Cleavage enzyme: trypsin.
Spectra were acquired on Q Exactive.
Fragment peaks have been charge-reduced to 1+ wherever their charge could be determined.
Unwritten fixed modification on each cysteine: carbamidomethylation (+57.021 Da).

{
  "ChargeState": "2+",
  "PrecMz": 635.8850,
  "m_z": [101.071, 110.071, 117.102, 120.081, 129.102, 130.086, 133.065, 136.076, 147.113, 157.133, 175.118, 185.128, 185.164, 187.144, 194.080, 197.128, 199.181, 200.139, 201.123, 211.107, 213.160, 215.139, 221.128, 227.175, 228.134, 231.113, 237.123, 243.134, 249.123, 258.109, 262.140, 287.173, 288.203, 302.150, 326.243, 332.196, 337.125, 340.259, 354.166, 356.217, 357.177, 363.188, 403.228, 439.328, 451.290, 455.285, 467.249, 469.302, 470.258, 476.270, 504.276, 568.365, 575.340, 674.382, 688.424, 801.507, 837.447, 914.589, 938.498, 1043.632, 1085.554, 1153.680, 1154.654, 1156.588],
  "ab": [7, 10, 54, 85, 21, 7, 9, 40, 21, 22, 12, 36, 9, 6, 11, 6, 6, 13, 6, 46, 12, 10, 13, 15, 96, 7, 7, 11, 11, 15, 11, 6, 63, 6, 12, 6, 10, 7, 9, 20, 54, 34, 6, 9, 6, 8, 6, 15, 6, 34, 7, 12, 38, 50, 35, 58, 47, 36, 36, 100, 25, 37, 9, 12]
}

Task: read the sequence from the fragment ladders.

The precursor at m/z 635.8850 with charge 2+ has a neutral mass of 1269.755 Da.

y ladder from the C-terminus, baseline water + proton = 19.018:
y1 147.113: +128.095 = K
y2 262.140: +115.027 = D
y3 363.188: +101.048 = T
y4 476.270: +113.082 = L/I
y5 575.340: +99.070 = V
y6 688.424: +113.084 = L/I
y7 801.507: +113.083 = L/I
y8 914.589: +113.082 = L/I
y9 1043.632: +129.043 = E
Delta (MH+ - last y): 227.13 = a gap that may be A + R, or L/I + N, or Q + V (this step gives no order)

Here is the b series, read from the N-terminus and starting from a proton (1.007):
b2 228.134: +227.127 = a gap that may be A + R, or L/I + N, or Q + V (this step gives no order)
b3 357.177: +129.043 = E
b4 470.258: +113.081 = L/I

Putting the steps together: <gap 227.127>ELLLVLTDK. This is not a full sequence. Any L could be I.

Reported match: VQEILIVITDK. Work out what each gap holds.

- VQ: calculated 227.127, observed 227.127
The peptide's calculated mass is 1269.754 Da.

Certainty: almost certain
Peak annotations: Imm-Q (101.071); y1-H2O (129.102); y1-NH3 (130.086); y1 (147.113); int(IV-CO) (185.164); int(IT-CO) (187.144); int(IT-H2O) (197.128); int(IL-CO) (199.181); a2 (200.139); b2-NH3 (211.107); int(IV) (213.160); int(IT) (215.139); int(IL) (227.175); b2 (228.134); int(EI) (243.134); int(QE) (258.109); y2 (262.140); int(LIV) (326.243); int(ILI) (340.259); int(EIL) (356.217); b3 (357.177); y3 (363.188); int(ILIV) (439.328); int(EILI) (469.302); b4 (470.258); y4 (476.270); y5 (575.340); y6 (688.424); y7 (801.507); y8 (914.589); y9 (1043.632); y10-H2O (1153.680)